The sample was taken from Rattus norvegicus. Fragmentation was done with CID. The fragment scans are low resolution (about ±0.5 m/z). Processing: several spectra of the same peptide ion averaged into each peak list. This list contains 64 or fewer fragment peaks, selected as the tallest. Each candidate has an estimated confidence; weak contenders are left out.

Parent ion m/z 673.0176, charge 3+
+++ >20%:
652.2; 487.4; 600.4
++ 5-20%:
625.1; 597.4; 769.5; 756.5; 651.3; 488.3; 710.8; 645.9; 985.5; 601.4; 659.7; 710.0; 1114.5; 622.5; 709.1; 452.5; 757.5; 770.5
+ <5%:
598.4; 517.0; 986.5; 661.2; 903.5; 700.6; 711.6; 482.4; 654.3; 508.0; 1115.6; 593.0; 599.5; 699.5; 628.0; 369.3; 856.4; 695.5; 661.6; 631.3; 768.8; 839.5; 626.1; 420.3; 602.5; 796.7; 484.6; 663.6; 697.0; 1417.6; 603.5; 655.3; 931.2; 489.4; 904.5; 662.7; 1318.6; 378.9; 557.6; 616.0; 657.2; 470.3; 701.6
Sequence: RVILDGDSEEM(+15.99)GVIPSKR
ID confidence: firm
Chemical formula: C84H145N25O30S | Theoretical neutral mass: 2016.0310 Da | Intensity explained: 51% | Protein match: Disks large homolog 2 (Dlg2, Q63622) | Residues: 583-600 | Protein's organism: Rattus norvegicus | Order taken from the database: R1-I3, P15-R18
Fragment annotation:
369.3,b3
482.4,b4
487.4,y4
488.3,y4 iso1
517.0,y9 2+
597.4,b5
598.4,b5 iso1
600.4,y5
601.4,y5 iso1
625.1,y11 2+
631.3,b11 2+
654.3,b6
655.3,b6 iso1
699.5,y6
710.8,y13 2+
756.5,y7
757.5,y7 iso1
769.5,b7
770.5,b7 iso1
839.5,b8-NH3
856.4,b8
903.5,y8
904.5,y8 iso1
985.5,b9
986.5,b9 iso1
1114.5,b10
1115.6,b10 iso1
1318.6,b12
1417.6,b13